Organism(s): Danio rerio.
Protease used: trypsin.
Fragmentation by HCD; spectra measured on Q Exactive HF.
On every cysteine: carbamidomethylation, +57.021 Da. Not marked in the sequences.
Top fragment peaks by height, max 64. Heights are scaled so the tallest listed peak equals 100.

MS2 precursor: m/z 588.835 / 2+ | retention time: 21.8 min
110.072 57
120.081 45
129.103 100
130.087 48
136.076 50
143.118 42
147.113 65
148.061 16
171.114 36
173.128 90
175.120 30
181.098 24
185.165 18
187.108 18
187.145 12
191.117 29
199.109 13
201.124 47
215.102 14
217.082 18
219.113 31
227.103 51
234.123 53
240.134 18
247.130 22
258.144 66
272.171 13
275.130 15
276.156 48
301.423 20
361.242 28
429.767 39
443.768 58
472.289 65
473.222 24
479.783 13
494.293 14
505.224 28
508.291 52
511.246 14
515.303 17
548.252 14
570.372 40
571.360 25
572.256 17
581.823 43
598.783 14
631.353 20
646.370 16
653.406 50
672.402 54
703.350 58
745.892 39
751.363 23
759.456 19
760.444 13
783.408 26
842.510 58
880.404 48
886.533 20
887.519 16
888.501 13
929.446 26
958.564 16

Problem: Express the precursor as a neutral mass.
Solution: Neutral mass = 2 × (m/z − 1.00728) = 1175.655 Da.

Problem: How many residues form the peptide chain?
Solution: Number of residues: 10.

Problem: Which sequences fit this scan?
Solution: FAAQILKEEK
Certainty: 0.99

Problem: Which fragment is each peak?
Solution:
| m/z | ion |
|---|---|
| 120.081 | immonium F |
| 129.103 | y1-H2O |
| 130.087 | y1-NH3 |
| 147.113 | y1 |
| 191.117 | a2 |
| 219.113 | b2 |
| 258.144 | y2-H2O |
| 276.156 | y2 |
| 479.783 | y8++ |
| 515.303 | y9++ |
| 646.370 | y5 |
| 759.456 | y6 |
| 887.519 | y7 |
| 958.564 | y8 |

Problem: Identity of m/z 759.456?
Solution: mz=759.456; ion=y6; description=the last 6 residues (ILKEEK), charge 1+

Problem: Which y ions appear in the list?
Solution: y1, y2, y5, y6, y7, y8 and y9.

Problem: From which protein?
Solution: Uncharacterized protein LOC393348 (zgc:64106, A0A8M1PEE4), residues 113 to 122.